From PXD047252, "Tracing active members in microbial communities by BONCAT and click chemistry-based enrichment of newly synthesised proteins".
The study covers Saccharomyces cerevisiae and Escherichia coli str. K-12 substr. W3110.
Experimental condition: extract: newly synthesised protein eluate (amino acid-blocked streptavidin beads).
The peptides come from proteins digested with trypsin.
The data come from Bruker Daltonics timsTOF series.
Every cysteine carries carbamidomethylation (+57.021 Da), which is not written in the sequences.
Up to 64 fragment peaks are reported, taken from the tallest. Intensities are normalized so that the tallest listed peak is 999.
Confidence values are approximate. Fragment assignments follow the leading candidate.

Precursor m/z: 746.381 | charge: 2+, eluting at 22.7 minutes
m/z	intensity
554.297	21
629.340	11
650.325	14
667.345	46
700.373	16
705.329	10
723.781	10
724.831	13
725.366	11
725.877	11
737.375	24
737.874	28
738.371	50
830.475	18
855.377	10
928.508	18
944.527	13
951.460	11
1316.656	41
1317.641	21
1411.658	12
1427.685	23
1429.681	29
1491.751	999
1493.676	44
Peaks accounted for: 830.475 is y7 | 944.527 is y8 +N | 554.297 is y9(2+) +Y | 667.345 is y11(2+) +PE | 1317.641 is b12 | 700.373 is y6-NH3 | 1316.656 is y11-NH3 | 737.375 is prec-H2O(2+) | 1491.751 is prec | 737.874 is prec-H2O(2+)+i
Match: GTPEYNISLGERR
Conf.: good
Explained intensity: 82%; Cleavages seen: 5 of 12; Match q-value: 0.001; Source protein: Peptidoglycan-associated lipoprotein (pal, P0A913); Position in protein: 113-125